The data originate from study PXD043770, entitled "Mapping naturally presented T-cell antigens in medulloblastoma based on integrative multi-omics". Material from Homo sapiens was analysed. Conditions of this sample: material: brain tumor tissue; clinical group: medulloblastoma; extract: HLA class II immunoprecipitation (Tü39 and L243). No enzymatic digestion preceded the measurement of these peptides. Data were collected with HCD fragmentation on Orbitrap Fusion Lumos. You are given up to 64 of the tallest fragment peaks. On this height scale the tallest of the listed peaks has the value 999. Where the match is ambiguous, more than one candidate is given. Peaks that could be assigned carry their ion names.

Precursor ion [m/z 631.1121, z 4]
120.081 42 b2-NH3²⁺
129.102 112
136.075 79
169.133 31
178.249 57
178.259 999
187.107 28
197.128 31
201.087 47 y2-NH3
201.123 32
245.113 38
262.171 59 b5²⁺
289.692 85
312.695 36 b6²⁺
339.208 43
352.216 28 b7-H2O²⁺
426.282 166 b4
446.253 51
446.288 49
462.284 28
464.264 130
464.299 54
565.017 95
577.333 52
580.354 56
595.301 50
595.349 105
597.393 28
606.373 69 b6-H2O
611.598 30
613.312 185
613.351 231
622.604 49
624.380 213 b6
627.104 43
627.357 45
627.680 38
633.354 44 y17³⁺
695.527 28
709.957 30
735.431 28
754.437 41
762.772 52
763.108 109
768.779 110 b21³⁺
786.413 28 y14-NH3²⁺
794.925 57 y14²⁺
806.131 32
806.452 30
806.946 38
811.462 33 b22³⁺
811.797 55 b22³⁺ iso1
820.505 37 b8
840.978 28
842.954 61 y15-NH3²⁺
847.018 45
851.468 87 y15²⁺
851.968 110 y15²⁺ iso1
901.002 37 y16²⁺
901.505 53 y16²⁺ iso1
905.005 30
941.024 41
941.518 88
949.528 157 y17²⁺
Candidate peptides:
1) VRAVPTPVITWRKVTKSPEGTQA (confidence 90%)
Formula: C113H189N33O32
Explained intensity: 31%
Cleavages seen: 8 of 22
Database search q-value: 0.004
Organism: Homo sapiens